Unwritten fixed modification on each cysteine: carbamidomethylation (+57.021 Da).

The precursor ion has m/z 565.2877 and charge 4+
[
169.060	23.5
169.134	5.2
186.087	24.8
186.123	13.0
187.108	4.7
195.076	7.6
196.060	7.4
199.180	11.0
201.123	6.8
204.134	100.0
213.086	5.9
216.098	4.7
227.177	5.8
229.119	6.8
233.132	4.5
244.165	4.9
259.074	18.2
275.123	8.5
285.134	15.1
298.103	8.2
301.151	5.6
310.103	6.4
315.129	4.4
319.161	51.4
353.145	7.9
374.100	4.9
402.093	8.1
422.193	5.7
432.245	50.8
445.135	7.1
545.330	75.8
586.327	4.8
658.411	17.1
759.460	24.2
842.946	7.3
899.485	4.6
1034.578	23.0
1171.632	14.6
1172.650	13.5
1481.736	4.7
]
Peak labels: 204.134 is y2 | 319.161 is y3 | 432.245 is y4 | 545.330 is y5 | 658.411 is y6 | 759.460 is y7 | 1034.578 is y9 | 586.327 is y10^2 | 186.087 is b2 | 315.129 is b3 | 186.123 is y2-18 | 187.108 is y2-17 | 301.151 is y3-18 | 169.060 is b2-17 | 298.103 is b3-17 | 445.135 is b4-17 | 199.180 is int(LL-28) | 201.123 is int(LD-28) | 227.177 is int(LL) | 229.119 is int(LD) | 275.123 is int(HH) | 285.134 is int(FH) | 422.193 is int(FHH)
Best hit: ANEM(+15.99)LDIFHHFQTLLLDGK [very strong, 99%]
PTMs: oxidation on M4 | Formula: C102H156N26O30S | Calculated mass: 2257.1201 Da | Bond coverage: 10 of 18 | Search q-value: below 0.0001 | From protein: Methyltransferase (SMACR_07622, A0A8S8ZDI5) | Protein positions: 138-156 | Species: Sordaria macrospora | Residues whose order the peaks leave open: A1-N2, M4-H9, F11-Q12, G18-K19

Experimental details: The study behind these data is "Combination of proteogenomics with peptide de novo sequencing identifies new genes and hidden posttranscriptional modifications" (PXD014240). The sample was sourced from Sordaria macrospora. Sample conditions: strain: R19027 (wild type); genotype: wild type; genome: PRJNA391581; material: mycelium; time: 7 days; medium: BMM liquid medium; method: trypsin digestion, pH 8. Enzyme used for proteolysis: trypsin.